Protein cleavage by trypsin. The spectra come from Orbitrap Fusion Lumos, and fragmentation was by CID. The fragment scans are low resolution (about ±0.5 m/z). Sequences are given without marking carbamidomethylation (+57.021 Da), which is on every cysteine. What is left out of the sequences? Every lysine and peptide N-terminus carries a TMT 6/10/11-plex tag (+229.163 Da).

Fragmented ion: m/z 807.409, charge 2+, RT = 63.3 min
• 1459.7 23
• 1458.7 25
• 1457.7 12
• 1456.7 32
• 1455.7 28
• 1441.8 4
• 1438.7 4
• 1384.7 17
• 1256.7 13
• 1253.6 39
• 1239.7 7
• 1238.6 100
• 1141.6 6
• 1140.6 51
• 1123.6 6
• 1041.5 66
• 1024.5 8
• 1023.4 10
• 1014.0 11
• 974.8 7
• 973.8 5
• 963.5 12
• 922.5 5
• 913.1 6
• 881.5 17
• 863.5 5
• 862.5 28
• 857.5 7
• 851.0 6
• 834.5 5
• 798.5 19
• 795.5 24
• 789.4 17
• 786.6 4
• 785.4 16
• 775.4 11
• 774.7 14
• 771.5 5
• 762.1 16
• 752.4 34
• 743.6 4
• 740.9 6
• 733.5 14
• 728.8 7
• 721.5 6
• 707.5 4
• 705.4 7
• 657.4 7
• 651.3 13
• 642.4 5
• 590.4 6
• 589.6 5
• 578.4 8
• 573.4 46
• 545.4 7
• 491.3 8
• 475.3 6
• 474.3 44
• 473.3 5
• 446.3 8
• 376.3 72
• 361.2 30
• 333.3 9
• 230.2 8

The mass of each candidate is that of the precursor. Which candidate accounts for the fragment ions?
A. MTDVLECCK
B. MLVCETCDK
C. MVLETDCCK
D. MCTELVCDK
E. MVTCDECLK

The peptide is MLVCETCDK (B). Matches (b and y ions) = 5 for A, 16 for B, 6 for C, 9 for D and 5 for E.

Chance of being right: 99%
Peak assignments:
1238.6: b8
376.3: y1
1041.5: y6
1140.6: y7
573.4: b3
474.3: b2
1253.6: y8
752.4: y4
361.2: b1
862.5: b5
798.5: precursor-H2O 2+
881.5: y5
733.5: b4
651.3: y3
963.5: b6
333.3: a1
491.3: y2
446.3: a2
545.4: a3
705.4: a4
1239.7: b8 13C
1123.6: b7
1141.6: y7 13C
475.3: b2 13C
473.3: y2-H2O
834.5: a5